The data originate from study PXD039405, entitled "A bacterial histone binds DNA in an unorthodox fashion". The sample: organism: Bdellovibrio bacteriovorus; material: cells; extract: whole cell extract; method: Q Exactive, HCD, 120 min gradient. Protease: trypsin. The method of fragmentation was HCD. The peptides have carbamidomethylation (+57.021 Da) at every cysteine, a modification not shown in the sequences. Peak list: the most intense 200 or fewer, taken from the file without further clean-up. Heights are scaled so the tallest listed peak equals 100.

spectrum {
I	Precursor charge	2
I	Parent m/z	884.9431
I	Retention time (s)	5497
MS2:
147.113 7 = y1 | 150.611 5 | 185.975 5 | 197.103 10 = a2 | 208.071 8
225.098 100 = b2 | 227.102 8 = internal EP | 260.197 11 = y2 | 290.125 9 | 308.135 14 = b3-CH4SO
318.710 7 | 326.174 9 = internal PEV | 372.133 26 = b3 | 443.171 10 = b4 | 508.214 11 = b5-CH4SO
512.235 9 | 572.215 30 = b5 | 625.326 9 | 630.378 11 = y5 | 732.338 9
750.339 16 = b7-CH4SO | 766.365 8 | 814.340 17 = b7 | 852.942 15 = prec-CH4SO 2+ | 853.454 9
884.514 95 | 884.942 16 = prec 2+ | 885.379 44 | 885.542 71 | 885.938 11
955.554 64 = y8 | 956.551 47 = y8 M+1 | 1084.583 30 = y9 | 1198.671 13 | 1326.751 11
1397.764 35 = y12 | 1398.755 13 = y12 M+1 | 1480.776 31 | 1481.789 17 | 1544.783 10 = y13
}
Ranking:
- SHM(+15.99)AELEPEVLEQIK, probability 99%
Modified residues: oxidation on M3 | Calculated monoisotopic mass: 1767.8713 Da | Bonds covered: 9 of 14 | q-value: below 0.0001 | Measured neutral mass: 1767.872 Da